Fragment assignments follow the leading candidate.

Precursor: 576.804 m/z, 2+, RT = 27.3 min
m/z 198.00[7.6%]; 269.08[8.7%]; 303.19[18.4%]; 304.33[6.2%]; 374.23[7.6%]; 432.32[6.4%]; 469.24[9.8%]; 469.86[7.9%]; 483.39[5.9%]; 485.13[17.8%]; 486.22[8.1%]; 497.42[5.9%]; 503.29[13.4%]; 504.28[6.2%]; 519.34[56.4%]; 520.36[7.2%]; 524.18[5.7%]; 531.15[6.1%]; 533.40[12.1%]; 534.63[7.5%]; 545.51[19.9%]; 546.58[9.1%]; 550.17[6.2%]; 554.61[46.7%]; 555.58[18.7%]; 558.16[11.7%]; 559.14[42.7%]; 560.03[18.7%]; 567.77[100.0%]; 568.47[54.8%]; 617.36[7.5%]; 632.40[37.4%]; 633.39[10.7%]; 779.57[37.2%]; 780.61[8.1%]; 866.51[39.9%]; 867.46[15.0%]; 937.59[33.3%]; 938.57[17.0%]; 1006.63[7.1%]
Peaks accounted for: b2-H2O 198.00 | b3-H2O 269.08 | y2 303.19 | b4 374.23 | y3 432.32 | y8^2+ 469.24 | b5-H2O 503.29 | y4 519.34 | y4 isotope 520.36 | precursor-H2O^2+ 567.77 | b6-NH3 617.36 | y5 632.40 | y5 isotope 633.39 | y6 779.57 | y6 isotope 780.61 | y7 866.51 | y7 isotope 867.46 | y8 937.59 | y8 isotope 938.57 | b9 1006.63
Peptide call: (cam)-GTASFLSERK, likely, 65%
Precursor neutral mass: 1151.593 Da

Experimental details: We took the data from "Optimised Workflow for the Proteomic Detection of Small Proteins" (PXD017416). Taxon: Bacillus subtilis subsp. subtilis str. 168. Sample conditions: strain: 168 trp+; material: cells; extract: Lys-C digest; method: LTQ Orbitrap Elite, CID. Fragmented using CID. Low-resolution MS/MS; allow 0.5 m/z on fragment masses.